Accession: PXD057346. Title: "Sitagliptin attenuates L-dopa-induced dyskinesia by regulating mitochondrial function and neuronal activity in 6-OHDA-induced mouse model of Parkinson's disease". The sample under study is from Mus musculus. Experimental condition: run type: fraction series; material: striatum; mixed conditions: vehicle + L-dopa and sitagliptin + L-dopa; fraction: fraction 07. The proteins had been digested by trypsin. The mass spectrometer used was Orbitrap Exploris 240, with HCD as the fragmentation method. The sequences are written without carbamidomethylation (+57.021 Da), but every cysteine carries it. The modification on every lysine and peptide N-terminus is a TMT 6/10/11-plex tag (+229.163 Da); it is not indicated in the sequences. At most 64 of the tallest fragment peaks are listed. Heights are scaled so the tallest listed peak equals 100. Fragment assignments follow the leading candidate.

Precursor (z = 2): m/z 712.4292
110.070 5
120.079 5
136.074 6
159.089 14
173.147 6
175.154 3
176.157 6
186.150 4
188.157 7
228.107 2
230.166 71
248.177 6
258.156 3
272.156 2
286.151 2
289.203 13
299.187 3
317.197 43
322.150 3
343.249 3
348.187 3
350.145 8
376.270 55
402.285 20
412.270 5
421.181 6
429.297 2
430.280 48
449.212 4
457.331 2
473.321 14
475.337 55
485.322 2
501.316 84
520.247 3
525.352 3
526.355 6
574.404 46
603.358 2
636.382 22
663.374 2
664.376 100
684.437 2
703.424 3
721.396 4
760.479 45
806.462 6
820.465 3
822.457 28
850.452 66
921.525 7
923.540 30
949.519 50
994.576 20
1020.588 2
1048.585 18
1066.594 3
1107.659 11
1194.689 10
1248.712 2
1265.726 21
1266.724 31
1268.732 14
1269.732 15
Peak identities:
mz,ion
376.270,y1 +K
475.337,y2 +V
574.404,y3 +V
760.479,y4 +W
923.540,y5 +Y
994.576,y6 +A
1107.659,y7 +L
317.197,b1 +S
430.280,b2 +L
501.316,b3 +A
664.376,b4 +Y
850.452,b5 +W
949.519,b6 +V
1048.585,b7 +V
412.270,b2-18
289.203,a1
402.285,a2
473.321,a3
636.382,a4
822.457,a5
921.525,a6
1020.588,a7
703.424,parent-18(2+)
258.156,WV-28 internal
286.151,WV internal
322.150,YW-28 internal
348.187,LAY internal
350.145,YW internal
421.181,AYW internal
449.212,YWV internal
520.247,AYWV internal
136.074,imm Y
159.089,imm W
230.166,intact tag
ID: SLAYWVVK (secure)
Chemical formula: C64[13C]8H112N12[15N]2O15
Theoretical neutral mass: 1422.8641 Da
Error: -14.2 ppm
Share of listed intensity explained: 83%
Bonds covered: 7 of 7
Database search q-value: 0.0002
Protein: DmX-like protein 2 (Dmxl2, Q8BPN8)
Protein positions: 1798-1805
Protein's organism: Mus musculus
Order taken from the database: none